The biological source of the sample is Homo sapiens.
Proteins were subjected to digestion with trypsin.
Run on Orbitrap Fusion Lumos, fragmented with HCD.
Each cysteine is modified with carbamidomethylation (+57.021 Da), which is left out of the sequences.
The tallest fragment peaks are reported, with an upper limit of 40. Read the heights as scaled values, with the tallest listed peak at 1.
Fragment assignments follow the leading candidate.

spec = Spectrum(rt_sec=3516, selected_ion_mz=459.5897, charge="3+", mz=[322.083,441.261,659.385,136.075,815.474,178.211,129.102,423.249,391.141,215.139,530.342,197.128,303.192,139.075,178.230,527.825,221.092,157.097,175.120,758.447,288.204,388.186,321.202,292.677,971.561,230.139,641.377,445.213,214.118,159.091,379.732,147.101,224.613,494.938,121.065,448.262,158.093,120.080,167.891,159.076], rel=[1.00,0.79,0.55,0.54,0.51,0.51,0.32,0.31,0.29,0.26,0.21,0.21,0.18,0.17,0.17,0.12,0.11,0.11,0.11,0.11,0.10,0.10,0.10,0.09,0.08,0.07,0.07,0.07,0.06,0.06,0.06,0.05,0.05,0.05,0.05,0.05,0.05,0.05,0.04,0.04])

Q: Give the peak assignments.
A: 175.120 (y1 +R), 288.204 (y2 +L), 530.342 (y3 +K[GG]), 659.385 (y4 +E), 758.447 (y5 +V), 379.732 (y5²⁺), 815.474 (y6 +G), 971.561 (y8 +GV), 158.093 (y1-NH3), 641.377 (y4-H2O), 388.186 (b3-H2O), 445.213 (b4-H2O), 215.139 (a2), 214.118 (GVG internal), 136.075 (immonium Y)

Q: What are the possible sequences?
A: ELYGVGVEK[GG]LR
Match confidence: high
Lower-ranked matches: none in contention

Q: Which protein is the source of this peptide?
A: Replication factor C subunit 3 (RFC3, P40938), residues 58 to 68.

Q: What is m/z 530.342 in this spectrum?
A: m/z 530.342 is due to y3, that is, the last 3 residues (KLR), charge 1+.

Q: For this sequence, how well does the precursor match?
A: By calculation the m/z is 459.5893, which means an error of +0.9 ppm.